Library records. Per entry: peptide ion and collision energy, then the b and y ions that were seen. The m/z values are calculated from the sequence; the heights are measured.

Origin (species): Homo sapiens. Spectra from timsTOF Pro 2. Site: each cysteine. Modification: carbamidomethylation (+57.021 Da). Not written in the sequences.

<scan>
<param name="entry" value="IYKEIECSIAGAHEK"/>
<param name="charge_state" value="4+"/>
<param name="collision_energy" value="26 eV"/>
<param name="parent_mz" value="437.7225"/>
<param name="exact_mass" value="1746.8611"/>
<masses>276.155 413.214 484.251 534.292 541.273 612.310 725.394 812.426 936.450 972.457</masses>
<heights>724 778 640 679 747 686 579 785 999 267</heights>
<ann>"y2" "y3" "y4" "b4" "y5" "y6" "y7" "y8" "b7" "y9"</ann>
</scan>

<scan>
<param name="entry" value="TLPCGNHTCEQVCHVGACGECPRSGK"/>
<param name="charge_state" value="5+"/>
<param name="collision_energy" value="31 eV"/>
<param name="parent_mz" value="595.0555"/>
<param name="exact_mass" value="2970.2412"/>
<masses>445.711 525.726 544.320 561.245 589.756 639.290 704.351 837.369 890.415 965.919 1178.504</masses>
<heights>999 992 562 644 599 584 392 799 562 866 740</heights>
<ann>"y8++" "y9++" "y5" "y10++" "y11++" "y12++" "y6" "y15++" "y8" "y17++" "y11"</ann>
</scan>

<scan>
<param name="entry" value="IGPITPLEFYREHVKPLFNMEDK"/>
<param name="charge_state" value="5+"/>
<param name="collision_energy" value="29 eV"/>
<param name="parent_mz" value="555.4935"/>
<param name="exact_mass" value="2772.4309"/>
<masses>262.140 268.166 381.250 391.182 482.297 497.239 579.350 636.266 783.334 821.922 896.418 993.471 1041.509 1121.566 1146.578</masses>
<heights>527 845 571 604 472 988 999 461 533 274 428 714 241 401 489</heights>
<ann>"y2" "b3" "b4" "y3" "b5" "y8++" "b6" "y5" "y6" "y13++" "y7" "y8" "y16++" "y9" "y18++"</ann>
</scan>

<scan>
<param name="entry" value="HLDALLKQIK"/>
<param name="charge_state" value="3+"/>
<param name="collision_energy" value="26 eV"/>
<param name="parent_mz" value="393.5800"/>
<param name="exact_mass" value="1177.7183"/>
<masses>437.214 516.350 550.298 629.434 813.556</masses>
<heights>999 487 418 692 444</heights>
<ann>"b4" "y4" "b5" "y5" "y7"</ann>
</scan>

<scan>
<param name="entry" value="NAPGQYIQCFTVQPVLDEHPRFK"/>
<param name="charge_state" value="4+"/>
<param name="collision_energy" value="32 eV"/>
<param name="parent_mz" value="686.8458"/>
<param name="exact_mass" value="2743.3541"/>
<masses>450.282 468.220 619.338 631.283 683.367 732.902 744.367 783.425 813.437 928.464 1032.457 1237.669</masses>
<heights>506 531 843 443 450 599 150 999 612 599 493 156</heights>
<ann>"y3" "b5" "y10++" "b6" "y11++" "y12++" "b7" "y13++" "y6" "y7" "b9" "y10"</ann>
</scan>

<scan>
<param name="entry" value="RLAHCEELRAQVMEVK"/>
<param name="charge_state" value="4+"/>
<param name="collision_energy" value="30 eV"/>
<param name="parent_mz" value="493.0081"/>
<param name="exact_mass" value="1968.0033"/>
<masses>246.181 270.192 341.230 375.224 478.288 480.768 506.264 601.832 605.333 618.817 666.353 682.846 732.380 733.391 746.368 797.901 814.898 896.404</masses>
<heights>366 666 899 466 699 786 833 946 426 886 573 999 686 619 539 173 506 393</heights>
<ann>"y2" "b2" "b3" "y3" "b4" "y8++" "y4" "y10++" "y5" "b10++" "y11++" "b11++" "b12++" "y6" "y12++" "b13++" "y13++" "b7"</ann>
</scan>

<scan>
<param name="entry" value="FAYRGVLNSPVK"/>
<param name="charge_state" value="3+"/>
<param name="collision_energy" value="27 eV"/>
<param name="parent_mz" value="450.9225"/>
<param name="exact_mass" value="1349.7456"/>
<masses>246.181 343.234 430.266 461.251 538.277 544.309 566.827 595.299 602.346 657.393 694.367 756.461 807.451 813.483 1008.526</masses>
<heights>673 373 813 445 155 539 694 740 999 559 528 166 171 352 357</heights>
<ann>"y2" "y3" "y4" "b8++" "b4" "y5" "y10++" "b5" "y11++" "y6" "b6" "y7" "b7" "y8" "b9"</ann>
</scan>